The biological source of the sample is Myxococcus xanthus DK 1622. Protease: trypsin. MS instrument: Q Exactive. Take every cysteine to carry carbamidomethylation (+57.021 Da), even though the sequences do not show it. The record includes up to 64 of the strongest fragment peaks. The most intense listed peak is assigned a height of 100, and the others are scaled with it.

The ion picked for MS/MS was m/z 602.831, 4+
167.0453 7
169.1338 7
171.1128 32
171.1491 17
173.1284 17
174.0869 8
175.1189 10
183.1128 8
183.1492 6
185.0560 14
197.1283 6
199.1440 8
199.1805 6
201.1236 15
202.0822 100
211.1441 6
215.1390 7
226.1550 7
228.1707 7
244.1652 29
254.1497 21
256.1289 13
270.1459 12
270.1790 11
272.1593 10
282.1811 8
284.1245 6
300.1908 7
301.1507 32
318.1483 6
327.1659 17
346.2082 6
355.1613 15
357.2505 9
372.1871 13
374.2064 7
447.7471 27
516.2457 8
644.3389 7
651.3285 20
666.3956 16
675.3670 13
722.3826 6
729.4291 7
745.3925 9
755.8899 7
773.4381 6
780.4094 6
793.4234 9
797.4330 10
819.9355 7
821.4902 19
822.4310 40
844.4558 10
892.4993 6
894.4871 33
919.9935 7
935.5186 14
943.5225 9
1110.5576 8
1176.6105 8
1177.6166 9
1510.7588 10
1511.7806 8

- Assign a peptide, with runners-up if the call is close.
  SNVAVVTVKPGFVDTPMTAHLPK, probability 99%

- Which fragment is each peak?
  VA internal = 171.1128, VV-28 internal = 171.1491, VT-28 internal = 173.1284, a2 = 174.0869, VT-18 internal = 183.1128, LP-28 internal = 183.1492, b2-17 = 185.0560, VV internal = 199.1440, VT internal = 201.1236, b2 = 202.0822, LP internal = 211.1441, y2-18 = 226.1550, VK internal = 228.1707, y2 = 244.1652, VAV internal = 270.1790, VVT-18 internal = 282.1811, b3-17 = 284.1245, VVT internal = 300.1908, b3 = 301.1507, b4-17 = 355.1613, y3 = 357.2505, b4 = 372.1871, y8^2 = 447.7471, PGFVD internal = 516.2457, PMTAHL internal = 651.3285, y6 = 666.3956, b21^3 = 722.3826, y14^2 = 755.8899, y7-17 = 780.4094, y7 = 797.4330, y15^2 = 819.9355, y8 = 894.4871, y17^2 = 919.9935, y10 = 1110.5576, y14 = 1510.7588

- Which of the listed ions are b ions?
  b2, b3, b4 and b21.

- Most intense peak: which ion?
  The ion observed at m/z 202.0822 is b2. It represents the first 2 residues (SN), charge 1+.

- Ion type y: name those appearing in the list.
  y2, y3, y6, y7, y8, y10, y14, y15 and y17.

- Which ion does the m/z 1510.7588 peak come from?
  The ion y14 gives the peak at m/z 1510.7588; it corresponds to the last 14 residues (PGFVDTPMTAHLPK), charge 1+.